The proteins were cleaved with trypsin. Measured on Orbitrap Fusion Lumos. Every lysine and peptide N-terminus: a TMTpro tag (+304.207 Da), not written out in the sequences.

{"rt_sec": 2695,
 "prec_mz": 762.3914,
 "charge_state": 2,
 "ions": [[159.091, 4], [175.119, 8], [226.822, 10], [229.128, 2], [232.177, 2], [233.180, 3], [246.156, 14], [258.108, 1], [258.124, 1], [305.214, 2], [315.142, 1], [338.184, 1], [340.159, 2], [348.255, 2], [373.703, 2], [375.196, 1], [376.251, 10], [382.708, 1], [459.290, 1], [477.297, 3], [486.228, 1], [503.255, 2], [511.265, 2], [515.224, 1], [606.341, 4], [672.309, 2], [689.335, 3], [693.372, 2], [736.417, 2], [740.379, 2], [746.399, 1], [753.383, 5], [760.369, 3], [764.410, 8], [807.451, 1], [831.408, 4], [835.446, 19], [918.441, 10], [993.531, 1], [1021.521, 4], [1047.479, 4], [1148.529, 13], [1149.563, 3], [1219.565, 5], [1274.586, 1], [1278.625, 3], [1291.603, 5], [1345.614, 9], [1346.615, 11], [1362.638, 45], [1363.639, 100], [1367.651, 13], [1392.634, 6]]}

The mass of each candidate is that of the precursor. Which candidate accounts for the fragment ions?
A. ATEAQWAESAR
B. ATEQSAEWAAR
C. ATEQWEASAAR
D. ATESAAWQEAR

Candidate D: ATESAAWQEAR. The b and y ions that match come to 9 for A, 10 for B, 9 for C and 18 for D.

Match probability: 99%
Fragment annotation:
mz,ion
175.119,y(1) +R
246.156,y(2) +A
375.196,y(3) +E
503.255,y(4) +Q
689.335,y(5) +W
760.369,y(6) +A
831.408,y(7) +A
918.441,y(8) +S
1047.479,y(9) +E
1148.529,y(10) +T
376.251,b(1) +A
477.297,b(2) +T
606.341,b(3) +E
693.372,b(4) +S
764.410,b(5) +A
835.446,b(6) +A
1021.521,b(7) +W
1278.625,b(9) +QE
229.128,y(2)-NH3
486.228,y(4)-NH3
672.309,y(5)-NH3
459.290,b(2)-H2O
746.399,b(5)-H2O
348.255,a(1)
736.417,a(5)
807.451,a(6)
993.531,a(7)
753.383,p-H2O++
515.224,AWQE internal
159.091,Imm-W
305.214,tag ion